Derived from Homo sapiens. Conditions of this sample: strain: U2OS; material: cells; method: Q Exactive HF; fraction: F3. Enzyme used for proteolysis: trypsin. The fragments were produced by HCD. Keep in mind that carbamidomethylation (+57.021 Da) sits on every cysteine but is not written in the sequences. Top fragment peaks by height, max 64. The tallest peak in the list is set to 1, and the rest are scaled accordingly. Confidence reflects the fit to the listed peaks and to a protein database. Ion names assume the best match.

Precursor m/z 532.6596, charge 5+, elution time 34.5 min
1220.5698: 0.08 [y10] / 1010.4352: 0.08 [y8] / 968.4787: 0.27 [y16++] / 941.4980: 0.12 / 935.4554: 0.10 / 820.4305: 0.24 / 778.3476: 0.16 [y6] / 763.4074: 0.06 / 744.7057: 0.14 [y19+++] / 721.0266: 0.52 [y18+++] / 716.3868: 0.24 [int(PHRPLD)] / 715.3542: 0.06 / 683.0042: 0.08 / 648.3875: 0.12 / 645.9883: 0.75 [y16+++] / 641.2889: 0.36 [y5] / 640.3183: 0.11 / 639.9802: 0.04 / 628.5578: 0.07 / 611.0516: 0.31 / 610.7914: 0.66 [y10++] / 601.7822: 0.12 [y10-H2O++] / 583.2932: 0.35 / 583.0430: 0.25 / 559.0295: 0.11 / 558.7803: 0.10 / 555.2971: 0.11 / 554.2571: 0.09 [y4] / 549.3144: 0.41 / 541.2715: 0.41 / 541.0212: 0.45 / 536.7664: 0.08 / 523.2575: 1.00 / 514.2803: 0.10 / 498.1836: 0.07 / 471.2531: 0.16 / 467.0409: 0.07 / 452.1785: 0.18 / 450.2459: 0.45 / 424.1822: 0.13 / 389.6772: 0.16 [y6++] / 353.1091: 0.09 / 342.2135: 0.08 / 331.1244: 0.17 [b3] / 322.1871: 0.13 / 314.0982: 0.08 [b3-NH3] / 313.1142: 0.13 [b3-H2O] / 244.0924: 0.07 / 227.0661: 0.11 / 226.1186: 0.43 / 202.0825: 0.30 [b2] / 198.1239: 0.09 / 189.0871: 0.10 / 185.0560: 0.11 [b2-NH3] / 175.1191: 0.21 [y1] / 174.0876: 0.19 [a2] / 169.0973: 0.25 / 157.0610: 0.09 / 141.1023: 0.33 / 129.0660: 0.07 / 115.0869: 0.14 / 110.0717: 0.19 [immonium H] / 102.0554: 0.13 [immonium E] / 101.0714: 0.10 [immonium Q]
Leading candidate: NSEPAPQPHRPLDPLTMHSTYDR
Chance of being right: 99%
Mods: none
Monoisotopic mass: 2658.2609 Da
Precursor error: +0.3 ppm
Bond coverage: 11 of 22
Source protein: E3 SUMO-protein ligase PIAS4 (PIAS4, Q8N2W9)
Organism: Homo sapiens